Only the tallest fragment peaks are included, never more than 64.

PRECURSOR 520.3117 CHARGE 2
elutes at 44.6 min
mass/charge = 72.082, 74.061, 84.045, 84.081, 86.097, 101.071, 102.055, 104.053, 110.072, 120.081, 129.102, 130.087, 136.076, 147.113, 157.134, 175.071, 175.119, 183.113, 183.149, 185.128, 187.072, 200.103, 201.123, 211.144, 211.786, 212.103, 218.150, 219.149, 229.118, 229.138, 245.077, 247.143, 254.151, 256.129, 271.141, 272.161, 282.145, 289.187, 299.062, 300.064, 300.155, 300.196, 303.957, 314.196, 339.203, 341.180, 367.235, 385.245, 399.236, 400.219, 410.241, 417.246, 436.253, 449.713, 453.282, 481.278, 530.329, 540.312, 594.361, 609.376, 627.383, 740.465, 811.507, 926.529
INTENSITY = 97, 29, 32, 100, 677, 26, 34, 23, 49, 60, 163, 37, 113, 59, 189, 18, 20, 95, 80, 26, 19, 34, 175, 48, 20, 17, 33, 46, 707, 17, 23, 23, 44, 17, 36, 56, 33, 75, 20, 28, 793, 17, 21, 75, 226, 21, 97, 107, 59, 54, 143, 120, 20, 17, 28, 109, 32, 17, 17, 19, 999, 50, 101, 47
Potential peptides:
1. LDAIPIQAAK (very high)
Mods: none
Error: +1.4 ppm
Share of listed intensity explained: 82%
Order taken from the database: none
Interpreted peaks: 147.113: y1 +K; 218.150: y2 +A; 289.187: y3 +A; 417.246: y4 +Q; 530.329: y5 +I; 627.383: y6 +P; 314.196: y6^2; 740.465: y7 +I; 811.507: y8 +A; 926.529: y9 +D; 229.118: b2 +LD; 300.155: b3 +A; 129.102: y1-H2O; 130.087: y1-NH3; 399.236: y4-H2O; 400.219: y4-NH3; 282.145: b3-H2O; 201.123: a2; 272.161: a3; 157.134: internal AI-CO; 183.149: internal IP-CO; 185.128: internal AI; 187.072: internal DA; 200.103: internal QA; 211.144: internal IP; 271.141: internal QAA; 339.203: internal PIQ; 410.241: internal PIQA; 481.278: internal PIQAA; 84.045: imm. Q-NH3; 84.081: imm. K-NH3; 86.097: imm. L/I; 101.071: imm. Q

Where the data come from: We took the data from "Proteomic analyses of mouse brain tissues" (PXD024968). In terms of species, the sample is from Mus musculus. Cleavage enzyme: trypsin. The fragmentation method was HCD, and the measurements were made on Q Exactive HF.